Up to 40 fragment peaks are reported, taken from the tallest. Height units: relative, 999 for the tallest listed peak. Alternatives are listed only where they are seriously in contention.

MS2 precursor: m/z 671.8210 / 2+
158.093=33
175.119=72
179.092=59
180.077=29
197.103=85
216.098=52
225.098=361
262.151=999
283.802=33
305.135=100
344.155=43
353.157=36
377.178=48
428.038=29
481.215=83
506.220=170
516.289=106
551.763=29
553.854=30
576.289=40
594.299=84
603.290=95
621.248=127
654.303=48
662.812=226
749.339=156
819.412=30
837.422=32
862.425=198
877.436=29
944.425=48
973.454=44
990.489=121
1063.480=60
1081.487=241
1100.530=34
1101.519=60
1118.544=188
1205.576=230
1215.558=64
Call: HSQQLKDEDSR
Assignment confidence: high, 99%
Not ruled out: none close
Modifications: none; Theoretical neutral mass: 1341.6273 Da; Matched intensity: 87%; Bond coverage: 10 of 10; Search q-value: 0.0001; Protein: Proliferation marker protein Ki-67 (Mki67, E9PVX6); Protein positions: 320-330; Protein's organism: Mus musculus; Measured neutral mass: 1341.627 Da; Residues whose order the peaks leave open: none
Identified fragments: 158.093 [y1-NH3+], 175.119 [y1+], 197.103 [a2+], 216.098 [internal-SQ], 225.098 [b2+], 262.151 [y2+], 344.155 [internal-SQQ], 353.157 [b3+], 377.178 [y3+], 481.215 [b4+], 506.220 [y4+], 576.289 [b5-H2O+], 594.299 [b5+], 603.290 [y10++], 621.248 [y5+], 662.812 [p-H2O++], 749.339 [y6+], 819.412 [b7-H2O+], 837.422 [b7+], 862.425 [y7+], 973.454 [y8-NH3+], 990.489 [y8+], 1063.480 [b9-H2O+], 1081.487 [b9+], 1100.530 [y9-H2O+], 1101.519 [y9-NH3+], 1118.544 [y9+], 1205.576 [y10+]

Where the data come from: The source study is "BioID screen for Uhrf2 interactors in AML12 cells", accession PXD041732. Species: Mus musculus. Sample conditions: strain: AML12; material: hepatocyte cell line cells; genotype: doxycycline-inducible Uhrf2-BioID; treatment: doxycycline + MG-132; dose: doxycycline 10 ug/ml, MG-132 5 uM; medium: DMEM, 10% FBS, 1% penicillin/streptomycin, 50 uM biotin; extract: streptavidin pull-down of biotinylated proteins. Proteins were cut into peptides with trypsin. The peptides were measured on Q Exactive HF.